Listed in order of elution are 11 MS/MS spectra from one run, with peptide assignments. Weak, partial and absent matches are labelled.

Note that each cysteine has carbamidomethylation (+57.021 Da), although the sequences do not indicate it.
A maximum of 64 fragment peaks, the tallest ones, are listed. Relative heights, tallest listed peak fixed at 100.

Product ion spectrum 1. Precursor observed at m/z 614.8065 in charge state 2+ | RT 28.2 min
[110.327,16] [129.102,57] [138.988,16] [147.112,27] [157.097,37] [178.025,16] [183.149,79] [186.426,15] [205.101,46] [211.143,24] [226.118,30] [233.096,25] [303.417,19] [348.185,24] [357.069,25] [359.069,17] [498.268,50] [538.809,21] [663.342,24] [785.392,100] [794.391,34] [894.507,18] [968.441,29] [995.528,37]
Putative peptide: TRIYEMSSNK
Conf.: 0.80
Not ruled out: other (prob. 0.20)
What each peak is:
[110.327,16] [?] [129.102,57] [y1-H2O] [138.988,16] [?] [147.112,27] [y1] [157.097,37] [?] [178.025,16] [?] [183.149,79] [?] [186.426,15] [?] [205.101,46] [?] [211.143,24] [?] [226.118,30] [?] [233.096,25] [?] [303.417,19] [?] [348.185,24] [y3] [357.069,25] [?] [359.069,17] [?] [498.268,50] [?] [538.809,21] [?] [663.342,24] [b5] [785.392,100] [?] [794.391,34] [b6] [894.507,18] [?] [968.441,29] [b8] [995.528,37] [?]

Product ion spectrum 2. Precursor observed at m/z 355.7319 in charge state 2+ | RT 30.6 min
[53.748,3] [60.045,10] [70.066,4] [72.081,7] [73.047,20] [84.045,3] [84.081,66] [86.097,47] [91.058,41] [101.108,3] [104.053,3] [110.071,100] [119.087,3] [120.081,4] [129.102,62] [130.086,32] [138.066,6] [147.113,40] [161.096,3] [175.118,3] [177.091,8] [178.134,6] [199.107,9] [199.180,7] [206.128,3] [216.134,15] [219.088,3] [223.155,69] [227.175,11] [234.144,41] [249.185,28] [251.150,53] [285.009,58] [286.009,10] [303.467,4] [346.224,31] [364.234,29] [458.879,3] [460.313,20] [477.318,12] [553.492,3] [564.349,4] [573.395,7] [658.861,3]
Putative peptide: unassigned

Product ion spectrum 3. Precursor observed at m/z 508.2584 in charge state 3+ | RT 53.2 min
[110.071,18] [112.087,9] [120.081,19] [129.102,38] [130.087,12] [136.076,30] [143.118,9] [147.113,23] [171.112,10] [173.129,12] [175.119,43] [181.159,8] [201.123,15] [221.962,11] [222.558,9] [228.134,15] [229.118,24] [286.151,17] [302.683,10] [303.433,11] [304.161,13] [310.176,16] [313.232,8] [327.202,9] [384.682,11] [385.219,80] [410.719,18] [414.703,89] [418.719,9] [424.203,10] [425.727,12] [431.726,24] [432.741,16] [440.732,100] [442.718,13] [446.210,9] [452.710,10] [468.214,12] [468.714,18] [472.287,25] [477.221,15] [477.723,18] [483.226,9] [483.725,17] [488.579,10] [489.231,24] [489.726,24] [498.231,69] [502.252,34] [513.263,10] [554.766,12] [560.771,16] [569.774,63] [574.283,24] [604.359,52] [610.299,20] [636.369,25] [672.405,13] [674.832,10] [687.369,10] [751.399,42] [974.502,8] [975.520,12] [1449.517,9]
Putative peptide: no confident match

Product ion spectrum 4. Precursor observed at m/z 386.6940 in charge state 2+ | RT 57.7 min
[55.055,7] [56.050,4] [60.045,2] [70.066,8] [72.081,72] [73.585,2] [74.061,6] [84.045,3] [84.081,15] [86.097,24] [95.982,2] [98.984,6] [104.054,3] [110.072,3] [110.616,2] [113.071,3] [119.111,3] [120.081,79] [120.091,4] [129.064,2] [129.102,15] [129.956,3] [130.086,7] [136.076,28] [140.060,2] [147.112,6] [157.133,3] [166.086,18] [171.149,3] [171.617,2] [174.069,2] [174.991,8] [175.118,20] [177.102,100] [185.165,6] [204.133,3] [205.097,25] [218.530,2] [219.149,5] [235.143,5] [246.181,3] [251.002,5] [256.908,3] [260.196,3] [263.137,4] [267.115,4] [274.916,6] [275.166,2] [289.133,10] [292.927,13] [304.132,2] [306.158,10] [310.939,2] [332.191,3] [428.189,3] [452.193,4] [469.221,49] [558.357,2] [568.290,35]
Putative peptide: no reliable match

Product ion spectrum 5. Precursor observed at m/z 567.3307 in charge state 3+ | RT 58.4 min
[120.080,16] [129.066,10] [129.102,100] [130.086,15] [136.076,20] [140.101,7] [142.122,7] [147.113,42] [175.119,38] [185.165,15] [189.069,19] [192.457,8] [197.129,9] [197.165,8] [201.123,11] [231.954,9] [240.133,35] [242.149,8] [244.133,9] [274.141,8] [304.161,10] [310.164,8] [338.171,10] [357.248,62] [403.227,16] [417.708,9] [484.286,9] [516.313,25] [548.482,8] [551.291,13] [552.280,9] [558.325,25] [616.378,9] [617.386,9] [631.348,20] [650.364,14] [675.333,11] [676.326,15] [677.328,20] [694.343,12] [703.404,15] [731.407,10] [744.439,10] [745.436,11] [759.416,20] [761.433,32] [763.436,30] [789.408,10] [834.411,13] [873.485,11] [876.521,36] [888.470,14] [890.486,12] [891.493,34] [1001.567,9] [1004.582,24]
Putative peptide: unknown

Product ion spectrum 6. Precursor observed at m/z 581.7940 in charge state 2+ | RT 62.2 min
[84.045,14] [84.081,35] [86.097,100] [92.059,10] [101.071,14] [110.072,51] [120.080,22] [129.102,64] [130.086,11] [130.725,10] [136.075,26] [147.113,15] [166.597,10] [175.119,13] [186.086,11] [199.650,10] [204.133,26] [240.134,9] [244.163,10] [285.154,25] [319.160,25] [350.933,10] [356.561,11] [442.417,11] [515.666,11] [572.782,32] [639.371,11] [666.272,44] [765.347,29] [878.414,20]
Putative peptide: unassigned

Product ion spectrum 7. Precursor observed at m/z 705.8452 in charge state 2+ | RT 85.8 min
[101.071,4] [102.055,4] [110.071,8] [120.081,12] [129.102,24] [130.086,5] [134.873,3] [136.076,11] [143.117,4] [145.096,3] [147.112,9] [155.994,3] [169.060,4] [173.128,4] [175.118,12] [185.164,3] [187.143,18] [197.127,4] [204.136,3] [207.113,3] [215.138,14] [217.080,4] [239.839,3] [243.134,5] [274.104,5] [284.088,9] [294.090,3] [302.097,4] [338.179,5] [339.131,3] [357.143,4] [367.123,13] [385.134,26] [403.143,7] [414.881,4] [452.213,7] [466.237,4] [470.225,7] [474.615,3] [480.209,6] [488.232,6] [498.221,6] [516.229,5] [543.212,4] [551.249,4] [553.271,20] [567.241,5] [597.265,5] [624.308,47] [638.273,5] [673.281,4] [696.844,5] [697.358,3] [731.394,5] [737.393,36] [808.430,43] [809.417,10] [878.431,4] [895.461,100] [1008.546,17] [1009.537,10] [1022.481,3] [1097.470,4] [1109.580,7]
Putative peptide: unassigned

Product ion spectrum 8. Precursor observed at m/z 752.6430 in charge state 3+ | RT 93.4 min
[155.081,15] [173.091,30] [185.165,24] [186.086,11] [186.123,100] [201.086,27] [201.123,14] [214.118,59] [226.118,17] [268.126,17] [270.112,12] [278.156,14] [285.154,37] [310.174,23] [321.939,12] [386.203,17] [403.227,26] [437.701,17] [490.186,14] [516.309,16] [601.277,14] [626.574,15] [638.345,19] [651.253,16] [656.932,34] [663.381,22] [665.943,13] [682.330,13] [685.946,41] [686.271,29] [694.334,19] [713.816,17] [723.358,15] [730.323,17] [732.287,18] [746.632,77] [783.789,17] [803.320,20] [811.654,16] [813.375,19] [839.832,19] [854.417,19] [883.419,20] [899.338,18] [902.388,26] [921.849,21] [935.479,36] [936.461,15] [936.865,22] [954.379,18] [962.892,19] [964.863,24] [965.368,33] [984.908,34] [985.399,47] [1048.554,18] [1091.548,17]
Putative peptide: unknown

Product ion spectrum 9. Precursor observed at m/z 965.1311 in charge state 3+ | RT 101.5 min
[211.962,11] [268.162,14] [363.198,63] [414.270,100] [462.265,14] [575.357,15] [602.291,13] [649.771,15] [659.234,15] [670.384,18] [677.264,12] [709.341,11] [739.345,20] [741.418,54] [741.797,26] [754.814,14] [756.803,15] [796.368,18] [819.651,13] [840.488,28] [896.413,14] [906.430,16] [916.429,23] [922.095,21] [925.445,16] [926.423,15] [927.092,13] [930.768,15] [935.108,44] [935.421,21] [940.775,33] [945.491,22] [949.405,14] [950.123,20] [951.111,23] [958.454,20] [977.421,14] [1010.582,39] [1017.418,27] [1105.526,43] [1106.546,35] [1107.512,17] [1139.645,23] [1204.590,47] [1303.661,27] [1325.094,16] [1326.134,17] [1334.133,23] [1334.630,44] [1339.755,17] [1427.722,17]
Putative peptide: no confident match

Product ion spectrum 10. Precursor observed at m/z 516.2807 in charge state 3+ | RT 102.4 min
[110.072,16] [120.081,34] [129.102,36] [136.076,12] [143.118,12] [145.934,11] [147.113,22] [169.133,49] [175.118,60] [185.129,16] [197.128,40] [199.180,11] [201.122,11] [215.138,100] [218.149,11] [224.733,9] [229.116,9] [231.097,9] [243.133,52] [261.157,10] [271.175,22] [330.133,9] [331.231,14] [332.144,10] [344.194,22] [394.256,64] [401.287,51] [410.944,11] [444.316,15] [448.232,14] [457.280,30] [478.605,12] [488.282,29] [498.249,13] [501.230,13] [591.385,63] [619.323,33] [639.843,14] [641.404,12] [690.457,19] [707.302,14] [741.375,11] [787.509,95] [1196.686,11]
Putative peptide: no reliable match

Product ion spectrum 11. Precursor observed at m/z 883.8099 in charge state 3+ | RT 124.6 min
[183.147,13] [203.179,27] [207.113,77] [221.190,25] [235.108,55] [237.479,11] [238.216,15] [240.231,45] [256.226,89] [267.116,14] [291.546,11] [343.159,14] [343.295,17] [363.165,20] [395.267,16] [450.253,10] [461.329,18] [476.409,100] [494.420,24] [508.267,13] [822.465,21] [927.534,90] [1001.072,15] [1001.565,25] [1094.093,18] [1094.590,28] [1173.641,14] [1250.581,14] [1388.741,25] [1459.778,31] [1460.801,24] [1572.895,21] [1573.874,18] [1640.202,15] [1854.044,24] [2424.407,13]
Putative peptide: unassigned

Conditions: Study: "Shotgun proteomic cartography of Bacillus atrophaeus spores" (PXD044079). Taxonomy: Bacillus atrophaeus ATCC 9372. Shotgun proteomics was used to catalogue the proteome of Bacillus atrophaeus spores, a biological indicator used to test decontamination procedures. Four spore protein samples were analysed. Digestion enzyme: trypsin. Acquired on Q Exactive HF.